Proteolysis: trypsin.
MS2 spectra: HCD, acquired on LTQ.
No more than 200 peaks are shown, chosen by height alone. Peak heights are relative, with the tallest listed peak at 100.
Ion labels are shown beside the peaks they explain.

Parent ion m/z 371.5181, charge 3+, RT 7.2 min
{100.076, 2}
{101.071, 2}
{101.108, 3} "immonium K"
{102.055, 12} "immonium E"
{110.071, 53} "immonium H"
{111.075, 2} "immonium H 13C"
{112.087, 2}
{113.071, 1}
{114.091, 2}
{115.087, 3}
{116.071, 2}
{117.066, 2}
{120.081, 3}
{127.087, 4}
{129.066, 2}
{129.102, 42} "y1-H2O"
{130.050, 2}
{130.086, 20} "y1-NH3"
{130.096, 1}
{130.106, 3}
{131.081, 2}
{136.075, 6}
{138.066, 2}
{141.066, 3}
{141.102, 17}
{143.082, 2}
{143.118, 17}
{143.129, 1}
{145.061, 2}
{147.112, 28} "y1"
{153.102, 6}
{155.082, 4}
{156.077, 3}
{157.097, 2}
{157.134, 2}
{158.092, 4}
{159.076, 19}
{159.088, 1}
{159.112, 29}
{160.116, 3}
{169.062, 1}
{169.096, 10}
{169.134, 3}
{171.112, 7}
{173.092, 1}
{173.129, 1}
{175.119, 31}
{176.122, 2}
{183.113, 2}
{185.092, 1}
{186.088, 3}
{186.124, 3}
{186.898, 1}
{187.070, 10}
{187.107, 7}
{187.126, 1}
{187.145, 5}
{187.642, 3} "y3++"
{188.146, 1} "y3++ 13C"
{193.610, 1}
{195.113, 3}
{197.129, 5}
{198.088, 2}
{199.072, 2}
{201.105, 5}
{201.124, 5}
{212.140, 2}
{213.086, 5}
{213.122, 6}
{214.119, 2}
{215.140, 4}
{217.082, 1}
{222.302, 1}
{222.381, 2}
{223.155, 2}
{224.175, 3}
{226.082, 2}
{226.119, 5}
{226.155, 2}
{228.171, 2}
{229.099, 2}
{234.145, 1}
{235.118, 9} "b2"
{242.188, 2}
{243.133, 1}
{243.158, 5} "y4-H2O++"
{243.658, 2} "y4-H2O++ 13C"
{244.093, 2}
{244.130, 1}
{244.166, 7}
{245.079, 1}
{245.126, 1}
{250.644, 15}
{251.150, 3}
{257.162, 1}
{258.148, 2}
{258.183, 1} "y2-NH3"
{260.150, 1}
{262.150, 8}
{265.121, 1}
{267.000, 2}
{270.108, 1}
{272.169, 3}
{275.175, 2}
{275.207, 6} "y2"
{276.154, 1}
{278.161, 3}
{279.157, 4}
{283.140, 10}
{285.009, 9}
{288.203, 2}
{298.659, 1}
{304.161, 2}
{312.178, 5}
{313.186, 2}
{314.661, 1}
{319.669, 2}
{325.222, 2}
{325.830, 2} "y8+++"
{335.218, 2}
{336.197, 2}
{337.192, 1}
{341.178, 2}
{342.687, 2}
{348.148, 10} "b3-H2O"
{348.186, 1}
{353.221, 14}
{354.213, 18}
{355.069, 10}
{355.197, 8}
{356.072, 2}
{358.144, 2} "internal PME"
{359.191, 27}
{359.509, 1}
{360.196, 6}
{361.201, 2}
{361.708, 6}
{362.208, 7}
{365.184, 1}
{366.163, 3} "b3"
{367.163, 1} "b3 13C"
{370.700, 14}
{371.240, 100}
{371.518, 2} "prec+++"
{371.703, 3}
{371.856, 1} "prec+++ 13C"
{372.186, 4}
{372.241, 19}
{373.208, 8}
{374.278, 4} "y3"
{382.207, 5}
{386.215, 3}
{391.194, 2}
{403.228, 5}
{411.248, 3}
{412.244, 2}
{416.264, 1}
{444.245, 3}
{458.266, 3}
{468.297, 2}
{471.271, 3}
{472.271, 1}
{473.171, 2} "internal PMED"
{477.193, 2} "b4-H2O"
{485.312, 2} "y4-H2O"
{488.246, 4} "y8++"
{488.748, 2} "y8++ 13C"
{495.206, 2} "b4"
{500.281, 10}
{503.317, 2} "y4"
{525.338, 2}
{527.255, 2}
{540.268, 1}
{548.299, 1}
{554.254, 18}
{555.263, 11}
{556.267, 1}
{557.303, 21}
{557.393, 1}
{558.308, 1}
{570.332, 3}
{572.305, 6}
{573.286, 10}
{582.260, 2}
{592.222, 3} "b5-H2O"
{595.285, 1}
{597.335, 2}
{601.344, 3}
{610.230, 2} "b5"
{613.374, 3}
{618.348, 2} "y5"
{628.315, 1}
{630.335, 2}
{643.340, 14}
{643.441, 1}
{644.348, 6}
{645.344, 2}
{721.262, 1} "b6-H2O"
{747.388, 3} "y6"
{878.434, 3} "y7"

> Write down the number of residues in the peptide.
The peptide is 9 residues long.

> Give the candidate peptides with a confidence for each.
HPMEDEVKK
Estimated confidence: very strong